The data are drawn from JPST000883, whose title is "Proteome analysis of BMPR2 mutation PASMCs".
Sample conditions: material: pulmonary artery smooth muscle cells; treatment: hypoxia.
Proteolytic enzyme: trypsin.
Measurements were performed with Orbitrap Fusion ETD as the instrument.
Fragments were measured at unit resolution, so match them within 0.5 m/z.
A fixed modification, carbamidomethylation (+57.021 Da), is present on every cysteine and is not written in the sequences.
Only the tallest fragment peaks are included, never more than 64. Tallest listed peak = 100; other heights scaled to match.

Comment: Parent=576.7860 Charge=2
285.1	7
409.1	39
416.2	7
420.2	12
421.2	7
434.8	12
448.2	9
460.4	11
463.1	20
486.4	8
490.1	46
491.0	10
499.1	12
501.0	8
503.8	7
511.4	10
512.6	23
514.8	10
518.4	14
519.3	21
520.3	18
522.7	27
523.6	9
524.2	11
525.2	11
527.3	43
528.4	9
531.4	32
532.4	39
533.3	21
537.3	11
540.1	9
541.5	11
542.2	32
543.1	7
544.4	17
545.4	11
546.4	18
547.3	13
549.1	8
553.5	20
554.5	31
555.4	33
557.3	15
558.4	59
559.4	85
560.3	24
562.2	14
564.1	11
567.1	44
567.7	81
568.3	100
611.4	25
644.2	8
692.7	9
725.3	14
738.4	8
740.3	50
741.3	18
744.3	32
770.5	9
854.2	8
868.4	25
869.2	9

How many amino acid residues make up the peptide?
10 residues long.

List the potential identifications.
* VGQKESDYAR: very high

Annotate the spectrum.
567.7 -> precursor-18(2+), 740.3 -> y6, 527.3 -> y9(2+), 409.1 -> y3, 744.3 -> b7, 542.2 -> b5, 868.4 -> y7, 741.3 -> y6 isotope, 434.8 -> y7(2+), 524.2 -> y4, 869.2 -> y7 isotope, 543.1 -> b5 isotope, 285.1 -> b3

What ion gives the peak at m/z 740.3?
m/z 740.3 is identified as y6, representing the last 6 residues (ESDYAR), charge 1+.

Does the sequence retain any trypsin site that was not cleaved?
Number missed: 1, directly after K4.

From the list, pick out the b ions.
b3, b5 and b7.

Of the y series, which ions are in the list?
y3, y4, y6, y7 and y9.